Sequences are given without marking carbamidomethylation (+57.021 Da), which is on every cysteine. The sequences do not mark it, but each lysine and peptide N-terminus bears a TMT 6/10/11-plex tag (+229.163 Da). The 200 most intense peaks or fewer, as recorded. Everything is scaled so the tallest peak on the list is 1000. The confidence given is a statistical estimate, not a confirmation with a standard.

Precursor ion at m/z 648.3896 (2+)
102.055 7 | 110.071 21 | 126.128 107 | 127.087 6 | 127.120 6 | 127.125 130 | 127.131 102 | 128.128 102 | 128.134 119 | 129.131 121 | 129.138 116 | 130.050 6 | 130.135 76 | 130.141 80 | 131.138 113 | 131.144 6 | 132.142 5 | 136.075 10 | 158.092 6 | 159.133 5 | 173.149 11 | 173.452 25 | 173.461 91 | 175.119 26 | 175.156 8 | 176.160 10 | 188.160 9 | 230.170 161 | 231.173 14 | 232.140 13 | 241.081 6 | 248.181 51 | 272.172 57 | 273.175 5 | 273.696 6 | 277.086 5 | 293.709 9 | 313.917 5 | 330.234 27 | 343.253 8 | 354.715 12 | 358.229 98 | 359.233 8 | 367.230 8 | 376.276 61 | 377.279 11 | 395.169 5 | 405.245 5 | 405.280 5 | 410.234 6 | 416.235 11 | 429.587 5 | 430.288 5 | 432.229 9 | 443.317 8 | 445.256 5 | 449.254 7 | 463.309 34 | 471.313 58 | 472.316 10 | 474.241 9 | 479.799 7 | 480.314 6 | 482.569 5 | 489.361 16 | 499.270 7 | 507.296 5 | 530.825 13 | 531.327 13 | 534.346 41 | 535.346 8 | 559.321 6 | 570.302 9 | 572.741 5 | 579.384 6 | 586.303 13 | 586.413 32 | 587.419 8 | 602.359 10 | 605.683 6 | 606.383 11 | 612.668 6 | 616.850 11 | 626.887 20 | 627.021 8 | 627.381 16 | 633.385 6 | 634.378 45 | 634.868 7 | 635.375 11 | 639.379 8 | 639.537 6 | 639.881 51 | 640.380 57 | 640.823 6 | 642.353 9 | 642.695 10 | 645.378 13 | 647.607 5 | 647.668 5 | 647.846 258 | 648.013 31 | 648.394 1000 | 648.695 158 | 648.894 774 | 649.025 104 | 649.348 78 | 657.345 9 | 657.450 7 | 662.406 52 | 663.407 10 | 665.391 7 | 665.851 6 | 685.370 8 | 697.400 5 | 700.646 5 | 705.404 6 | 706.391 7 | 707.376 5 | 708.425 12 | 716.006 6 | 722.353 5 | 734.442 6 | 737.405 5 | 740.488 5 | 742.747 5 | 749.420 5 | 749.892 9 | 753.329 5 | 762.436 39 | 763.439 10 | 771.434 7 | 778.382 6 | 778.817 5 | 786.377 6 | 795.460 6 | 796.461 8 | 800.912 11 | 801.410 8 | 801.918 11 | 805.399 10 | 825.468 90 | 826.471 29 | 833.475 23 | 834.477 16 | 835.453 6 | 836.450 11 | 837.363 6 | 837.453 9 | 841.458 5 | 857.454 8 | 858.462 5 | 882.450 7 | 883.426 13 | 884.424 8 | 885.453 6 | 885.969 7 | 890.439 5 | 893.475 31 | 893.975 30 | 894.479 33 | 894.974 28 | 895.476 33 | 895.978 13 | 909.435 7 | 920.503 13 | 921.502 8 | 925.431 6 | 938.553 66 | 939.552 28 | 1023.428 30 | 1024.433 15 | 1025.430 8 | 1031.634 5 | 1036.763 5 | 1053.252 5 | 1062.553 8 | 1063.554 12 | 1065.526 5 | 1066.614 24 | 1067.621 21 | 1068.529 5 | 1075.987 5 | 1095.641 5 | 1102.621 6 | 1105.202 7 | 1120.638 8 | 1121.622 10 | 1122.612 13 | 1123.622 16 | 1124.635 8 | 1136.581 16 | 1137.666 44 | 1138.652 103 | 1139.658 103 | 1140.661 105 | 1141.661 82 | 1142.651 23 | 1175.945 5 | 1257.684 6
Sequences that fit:
  QLYQASK (confidence 99%)
Modified residues: only the fixed ones | Molecular formula: C53[13C]8H100N12[15N]2O16 | Calculated mass: 1294.7651 Da | Error: -0.3 ppm | Bonds covered: 6 of 6 | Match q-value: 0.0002 | From protein: Coiled-coil domain-containing protein 136 (CCDC136, Q96JN2) | Residues whose order the peaks leave open: none
Labelled peaks:
376.28	y1+
463.31	y2+
534.35	y3+
662.41	y4+
825.47	y5+
938.55	y6+
358.23	b1+
471.31	b2+
634.38	b3+
762.44	b4+
833.48	b5+
920.50	b6+
645.38	y4-NH3+
330.23	a1+
443.32	a2+
606.38	a3+
734.44	a4+
639.38	p-H2O++
639.88	p-NH3++
648.39	p++
136.08	imm(Y)
230.17	whole tag
126.13	tag reporter
127.12	tag reporter
127.13	tag reporter
127.13	tag reporter
128.13	tag reporter
128.13	tag reporter
129.13	tag reporter
129.14	tag reporter
130.14	tag reporter
130.14	tag reporter
131.14	tag reporter
131.14	tag reporter
132.14	tag reporter 13C
231.17	whole tag 13C
359.23	b1+ 13C
377.28	y1+ 13C
472.32	b2+ 13C
535.35	y3+ 13C
635.38	b3+ 13C
640.38	p-NH3++ 13C
648.89	p++ 13C
663.41	y4+ 13C
763.44	b4+ 13C
826.47	y5+ 13C
834.48	b5+ 13C
921.50	b6+ 13C
939.55	y6+ 13C

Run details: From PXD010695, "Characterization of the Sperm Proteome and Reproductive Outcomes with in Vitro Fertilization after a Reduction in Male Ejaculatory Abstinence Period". Taxonomy: Homo sapiens. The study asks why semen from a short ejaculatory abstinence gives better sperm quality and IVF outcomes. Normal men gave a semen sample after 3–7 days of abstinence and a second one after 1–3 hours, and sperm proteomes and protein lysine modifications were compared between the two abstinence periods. Sample details: material: sperm from semen; clinical group: normal. Digestion protease: trypsin. Mass spectrometer: Orbitrap Fusion. Fragmentation method: HCD.